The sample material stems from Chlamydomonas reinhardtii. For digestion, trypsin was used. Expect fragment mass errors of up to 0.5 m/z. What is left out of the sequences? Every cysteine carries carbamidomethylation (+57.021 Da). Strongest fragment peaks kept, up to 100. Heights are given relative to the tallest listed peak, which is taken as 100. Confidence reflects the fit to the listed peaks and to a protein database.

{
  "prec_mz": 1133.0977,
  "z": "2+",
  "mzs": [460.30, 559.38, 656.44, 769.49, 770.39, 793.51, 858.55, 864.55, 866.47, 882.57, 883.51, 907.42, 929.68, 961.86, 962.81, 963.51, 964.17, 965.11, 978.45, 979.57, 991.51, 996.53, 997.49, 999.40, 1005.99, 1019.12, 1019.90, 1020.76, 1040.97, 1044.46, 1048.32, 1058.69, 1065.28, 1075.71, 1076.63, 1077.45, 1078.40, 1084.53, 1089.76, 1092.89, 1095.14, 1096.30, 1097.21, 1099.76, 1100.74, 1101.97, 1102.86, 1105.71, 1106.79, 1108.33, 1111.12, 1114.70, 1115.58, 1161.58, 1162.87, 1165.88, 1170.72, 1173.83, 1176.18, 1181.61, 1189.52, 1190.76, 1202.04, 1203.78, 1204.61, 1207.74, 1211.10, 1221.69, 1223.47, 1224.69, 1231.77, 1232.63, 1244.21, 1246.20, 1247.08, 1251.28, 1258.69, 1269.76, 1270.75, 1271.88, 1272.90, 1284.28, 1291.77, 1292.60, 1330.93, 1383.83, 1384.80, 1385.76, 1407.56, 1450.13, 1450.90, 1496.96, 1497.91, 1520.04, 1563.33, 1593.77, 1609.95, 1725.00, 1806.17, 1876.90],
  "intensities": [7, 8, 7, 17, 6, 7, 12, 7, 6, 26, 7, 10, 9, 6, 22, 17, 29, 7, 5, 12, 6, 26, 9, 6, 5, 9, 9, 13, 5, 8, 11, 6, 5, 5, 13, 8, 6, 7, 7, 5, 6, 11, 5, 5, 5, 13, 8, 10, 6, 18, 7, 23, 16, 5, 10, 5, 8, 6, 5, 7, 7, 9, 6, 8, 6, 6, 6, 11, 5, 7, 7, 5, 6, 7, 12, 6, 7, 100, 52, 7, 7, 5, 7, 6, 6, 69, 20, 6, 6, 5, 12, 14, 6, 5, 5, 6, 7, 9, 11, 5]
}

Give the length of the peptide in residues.
22 residues in total.

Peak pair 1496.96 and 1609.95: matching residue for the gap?
Delta = 112.99; match: leucine or isoleucine (L/I) (residue mass 113.08).

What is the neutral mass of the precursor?
Using (m/z − 1.00728) × 2, the mass is 2264.181 Da.

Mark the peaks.
y4 460.30, y5 +V 559.38, y8 +GEI 858.55, y9 +A 929.68, y12 +PQD 1269.76, y13 +N 1383.83, y14 +L 1496.96, y15 +L 1609.95, y16 +D 1725.00, b7 656.44, b8 +L 769.49, b9 +L 882.57, b10 +N 996.53, b12 +PQ 1221.69, b16 1593.77, b19 +IVA 1876.90, b9-H2O 864.55, b10-NH3 979.57, b11-H2O 1075.71, b11-NH3 1076.63, b12-H2O 1203.78, b8 isotope 770.39, b9 isotope 883.51, b10 isotope 997.49, b11-NH3 isotope 1077.45, y12 isotope 1270.75, y13 isotope 1384.80, y14 isotope 1497.91

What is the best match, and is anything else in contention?
GDALALDLLNPQDAGEIVATLR, very high

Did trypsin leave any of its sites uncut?
Missed cleavages: none.

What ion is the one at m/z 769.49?
The peak at m/z 769.49 is b8: the first 8 residues (GDALALDL), charge 1+.

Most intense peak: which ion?
The peak at m/z 1269.76 is assigned to y12, which represents the last 12 residues (PQDAGEIVATLR), charge 1+.